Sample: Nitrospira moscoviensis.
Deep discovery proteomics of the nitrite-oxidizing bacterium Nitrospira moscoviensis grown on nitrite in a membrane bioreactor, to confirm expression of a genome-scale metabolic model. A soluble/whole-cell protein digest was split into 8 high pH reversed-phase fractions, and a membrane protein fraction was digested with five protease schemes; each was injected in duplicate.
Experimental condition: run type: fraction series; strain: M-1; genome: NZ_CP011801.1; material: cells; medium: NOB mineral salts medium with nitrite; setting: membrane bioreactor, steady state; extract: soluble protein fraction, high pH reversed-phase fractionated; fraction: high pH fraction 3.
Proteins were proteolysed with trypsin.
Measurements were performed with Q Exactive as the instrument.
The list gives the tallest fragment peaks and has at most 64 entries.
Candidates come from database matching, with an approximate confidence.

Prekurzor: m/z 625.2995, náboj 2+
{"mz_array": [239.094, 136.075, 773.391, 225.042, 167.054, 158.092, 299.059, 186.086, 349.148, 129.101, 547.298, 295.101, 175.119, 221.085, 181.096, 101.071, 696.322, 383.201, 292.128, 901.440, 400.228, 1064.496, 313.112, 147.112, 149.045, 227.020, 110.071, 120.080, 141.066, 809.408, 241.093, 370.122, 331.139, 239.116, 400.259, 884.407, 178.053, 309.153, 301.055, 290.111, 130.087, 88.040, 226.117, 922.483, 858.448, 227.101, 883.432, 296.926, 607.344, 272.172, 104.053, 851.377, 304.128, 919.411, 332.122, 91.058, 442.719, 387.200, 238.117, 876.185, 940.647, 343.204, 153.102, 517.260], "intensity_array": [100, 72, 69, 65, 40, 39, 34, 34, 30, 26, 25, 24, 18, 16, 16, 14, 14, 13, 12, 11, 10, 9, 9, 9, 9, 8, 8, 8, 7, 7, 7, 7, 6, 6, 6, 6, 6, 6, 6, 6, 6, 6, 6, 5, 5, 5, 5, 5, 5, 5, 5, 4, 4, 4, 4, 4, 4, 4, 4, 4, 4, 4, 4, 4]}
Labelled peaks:
* 136.08 = Imm-Y
* 773.39 = y6
* 158.09 = a2
* 186.09 = b2
* 349.15 = b3
* 547.30 = y4
* 175.12 = y1
* 101.07 = Imm-Q
* 383.20 = y3-NH3
* 901.44 = y7
* 400.23 = y3
* 1064.50 = y8
* 120.08 = Imm-F
* 331.14 = b3-H2O
* 883.43 = y7-H2O
* 332.12 = b3-NH3
* 442.72 = y7-NH3^2
* 387.20 = y6^2
Best match: NAYQPEFPQR (99%)
Chemical formula: C56H80N16O17 | Error: -3.4 ppm | Matched intensity: 40% | From protein: Sulfatase-modifying factor enzyme-like domain-containing protein (NITMOv2_4541, A0A0K2GJ04) | Protein positions: 73-82 | Residues whose order the peaks leave open: N1-A2, P5-E6, P8-Q9